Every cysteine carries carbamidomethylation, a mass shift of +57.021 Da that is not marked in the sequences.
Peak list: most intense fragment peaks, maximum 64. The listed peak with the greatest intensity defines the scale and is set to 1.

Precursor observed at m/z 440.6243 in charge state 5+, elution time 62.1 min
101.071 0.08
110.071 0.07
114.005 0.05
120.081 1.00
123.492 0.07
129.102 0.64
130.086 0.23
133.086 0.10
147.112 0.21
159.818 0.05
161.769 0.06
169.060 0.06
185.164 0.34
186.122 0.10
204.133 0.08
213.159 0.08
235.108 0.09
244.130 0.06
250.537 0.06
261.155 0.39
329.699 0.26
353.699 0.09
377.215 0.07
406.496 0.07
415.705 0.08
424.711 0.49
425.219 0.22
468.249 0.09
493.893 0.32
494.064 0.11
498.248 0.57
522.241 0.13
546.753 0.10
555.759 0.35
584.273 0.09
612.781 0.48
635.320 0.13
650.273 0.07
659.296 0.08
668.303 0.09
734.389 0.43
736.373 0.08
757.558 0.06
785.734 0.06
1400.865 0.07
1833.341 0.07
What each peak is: 101.071 -> immonium Q; 120.081 -> immonium F; 129.102 -> y1-H2O; 130.086 -> y1-NH3; 147.112 -> y1; 185.164 -> a2; 186.122 -> y2-H2O; 204.133 -> y2; 213.159 -> b2; 244.130 -> y3-NH3; 261.155 -> y3; 415.705 -> y9-H2O^2; 424.711 -> y9^2; 498.248 -> y10^2; 522.241 -> int KDFM; 546.753 -> y11-H2O^2; 555.759 -> y11^2; 584.273 -> y12^2; 612.781 -> y13^2; 668.303 -> y14-NH3^2; 734.389 -> b6
Potential peptides: {"VIKDFMIQGGDFTRGDGTGGK": "99%"}
Modifications: none; Elemental formula: C95H151N27O31S; Precursor error: +2.8 ppm; From protein: Peptidyl-prolyl cis-trans isomerase B (PPIB, P23284); Precursor neutral mass: 2198.085 Da

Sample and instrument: Sample origin: Homo sapiens. Peptides were generated by digestion with trypsin. MS2 fragmentation method: HCD.